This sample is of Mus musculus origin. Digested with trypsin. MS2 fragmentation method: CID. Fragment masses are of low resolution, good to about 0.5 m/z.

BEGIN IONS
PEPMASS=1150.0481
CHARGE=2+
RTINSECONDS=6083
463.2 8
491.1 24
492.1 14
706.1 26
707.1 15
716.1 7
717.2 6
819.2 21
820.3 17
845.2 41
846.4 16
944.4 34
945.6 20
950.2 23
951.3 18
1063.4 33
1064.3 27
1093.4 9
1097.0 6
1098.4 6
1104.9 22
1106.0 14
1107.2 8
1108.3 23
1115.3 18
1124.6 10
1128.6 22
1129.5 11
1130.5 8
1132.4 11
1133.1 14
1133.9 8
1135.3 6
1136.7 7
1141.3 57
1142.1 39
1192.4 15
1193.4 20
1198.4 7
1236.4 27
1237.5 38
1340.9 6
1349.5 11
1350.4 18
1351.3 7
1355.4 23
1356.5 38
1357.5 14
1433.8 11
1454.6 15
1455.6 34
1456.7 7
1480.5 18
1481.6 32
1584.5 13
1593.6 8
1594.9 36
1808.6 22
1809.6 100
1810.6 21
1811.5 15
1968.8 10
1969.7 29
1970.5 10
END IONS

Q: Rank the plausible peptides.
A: [+229.1629]-TC[+57.0215]PQEVYELMLGC[+57.0215]WQR
Estimated confidence: 0.99
Competing matches: none close

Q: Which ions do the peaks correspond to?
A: 463.2 (a2+), 491.1 (b2+), 706.1 (y5+), 716.1 (b4+), 819.2 (y6+), 845.2 (b5+), 846.4 (b5+ 13C), 944.4 (b6+), 950.2 (y7+), 951.3 (y7+ 13C), 1063.4 (y8+), 1064.3 (y8+ 13C), 1141.3 (precursor-H2O++), 1192.4 (y9+), 1236.4 (b8+), 1349.5 (b9+), 1355.4 (y10+), 1454.6 (y11+), 1480.5 (b10+), 1593.6 (b11+), 1808.6 (y14+), 1968.8 (y15+)

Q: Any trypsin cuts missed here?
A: Zero missed sites.

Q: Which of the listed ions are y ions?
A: y5, y6, y7, y8, y9, y10, y11, y14 and y15.